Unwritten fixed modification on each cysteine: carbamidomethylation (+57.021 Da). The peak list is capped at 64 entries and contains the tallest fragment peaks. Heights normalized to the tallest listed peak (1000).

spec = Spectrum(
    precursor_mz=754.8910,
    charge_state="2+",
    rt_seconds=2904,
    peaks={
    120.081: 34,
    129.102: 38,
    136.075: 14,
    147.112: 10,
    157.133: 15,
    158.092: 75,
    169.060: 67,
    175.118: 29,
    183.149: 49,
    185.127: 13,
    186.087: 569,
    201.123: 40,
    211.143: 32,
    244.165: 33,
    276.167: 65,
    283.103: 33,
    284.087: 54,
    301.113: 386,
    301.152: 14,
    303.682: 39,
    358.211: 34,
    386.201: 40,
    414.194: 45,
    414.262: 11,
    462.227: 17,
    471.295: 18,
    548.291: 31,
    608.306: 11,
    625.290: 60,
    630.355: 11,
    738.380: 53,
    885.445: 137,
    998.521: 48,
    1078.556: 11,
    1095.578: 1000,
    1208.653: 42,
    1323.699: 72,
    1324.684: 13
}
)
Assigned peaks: imm F (120.081) | imm Y (136.075) | a2 (158.092) | b2-NH3 (169.060) | y1 (175.118) | int(IP-CO) (183.149) | b2 (186.087) | int(IP) (211.143) | y2 (276.167) | b3-H2O (283.103) | b3-NH3 (284.087) | b3 (301.113) | int(PIF) (358.211) | a4 (386.201) | b4 (414.194) | y4 (462.227) | int(IPIF) (471.295) | y9++ (548.291) | y5 (625.290) | y6 (738.380) | y7 (885.445) | y8 (998.521) | y9-NH3 (1078.556) | y9 (1095.578) | y10 (1208.653) | y11 (1323.699)
Leading candidate: NADIPIFLYGETR
Est. probability: 99%
Formula: C69H105N17O21 | Calculated monoisotopic mass: 1507.7671 Da | Precursor error: +0.2 ppm | Explained intensity: 92% | Bonds covered: 10 of 12 | Order not fixed by the main ion series: N1-A2, G10-E11

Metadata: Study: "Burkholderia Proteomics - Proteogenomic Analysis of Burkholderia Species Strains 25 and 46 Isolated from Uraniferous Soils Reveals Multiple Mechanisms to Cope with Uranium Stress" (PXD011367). The sample material stems from Burkholderia sp. H5.7(2011). Experimental condition: strain: SRS-46; genome: SAMN08567954; material: cells; treatment: untreated (no uranium); dose: 0 µM uranium; time: 1 day; medium: 4 M medium with 0.04% yeast extract. The proteins underwent trypsin digestion. The mass spectrometer was Q Exactive.